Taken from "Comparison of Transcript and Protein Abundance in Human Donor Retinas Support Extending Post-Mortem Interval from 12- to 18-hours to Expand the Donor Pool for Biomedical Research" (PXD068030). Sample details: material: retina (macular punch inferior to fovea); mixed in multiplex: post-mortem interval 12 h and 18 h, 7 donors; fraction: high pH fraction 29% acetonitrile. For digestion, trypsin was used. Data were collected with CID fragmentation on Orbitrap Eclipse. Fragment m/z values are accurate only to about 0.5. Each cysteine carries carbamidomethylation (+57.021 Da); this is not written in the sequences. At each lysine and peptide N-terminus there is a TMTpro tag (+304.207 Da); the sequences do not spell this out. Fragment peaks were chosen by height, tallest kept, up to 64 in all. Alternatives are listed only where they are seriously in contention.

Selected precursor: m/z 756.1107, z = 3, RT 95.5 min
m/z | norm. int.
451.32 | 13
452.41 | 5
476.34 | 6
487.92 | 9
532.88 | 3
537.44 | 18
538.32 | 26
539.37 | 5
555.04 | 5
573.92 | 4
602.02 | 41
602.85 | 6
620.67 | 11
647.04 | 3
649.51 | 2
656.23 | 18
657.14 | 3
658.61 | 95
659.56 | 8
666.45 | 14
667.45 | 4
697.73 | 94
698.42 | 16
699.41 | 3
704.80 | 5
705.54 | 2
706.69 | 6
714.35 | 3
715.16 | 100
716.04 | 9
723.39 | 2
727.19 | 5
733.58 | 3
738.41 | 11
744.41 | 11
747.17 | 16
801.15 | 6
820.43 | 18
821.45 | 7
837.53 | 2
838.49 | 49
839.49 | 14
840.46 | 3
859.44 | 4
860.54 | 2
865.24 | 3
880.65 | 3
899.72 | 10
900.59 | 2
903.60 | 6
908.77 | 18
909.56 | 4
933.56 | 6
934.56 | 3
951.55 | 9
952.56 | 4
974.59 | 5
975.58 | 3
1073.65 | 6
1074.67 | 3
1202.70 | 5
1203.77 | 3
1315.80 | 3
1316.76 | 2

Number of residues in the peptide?
16 amino acid residues.

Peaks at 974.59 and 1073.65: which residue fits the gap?
The gap equals 99.06 and corresponds to valine (V), which has a residue mass of 99.07.

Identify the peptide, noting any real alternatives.
ISDLGLAVELLDGQSK (firm)

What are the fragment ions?
451.32 y1 | 538.32 y2 | 666.45 y3 | 723.39 y4 | 838.49 y5 | 951.55 y6 | 476.34 y6²⁺ | 532.88 y7²⁺ | 647.04 y9²⁺ | 733.58 b4 | 903.60 b6 | 974.59 b7 | 487.92 b7²⁺ | 1073.65 b8 | 537.44 b8²⁺ | 1202.70 b9 | 602.02 b9²⁺ | 1315.80 b10 | 658.61 b10²⁺ | 715.16 b11²⁺ | 801.15 b13²⁺ | 908.77 b15²⁺ | 820.43 y5-H2O | 933.56 y6-H2O | 899.72 b15-H2O²⁺ | 452.41 y1+i | 539.37 y2+i | 667.45 y3+i | 839.49 y5+i | 952.56 y6+i | 975.58 b7+i | 1074.67 b8+i | 1203.77 b9+i | 1316.76 b10+i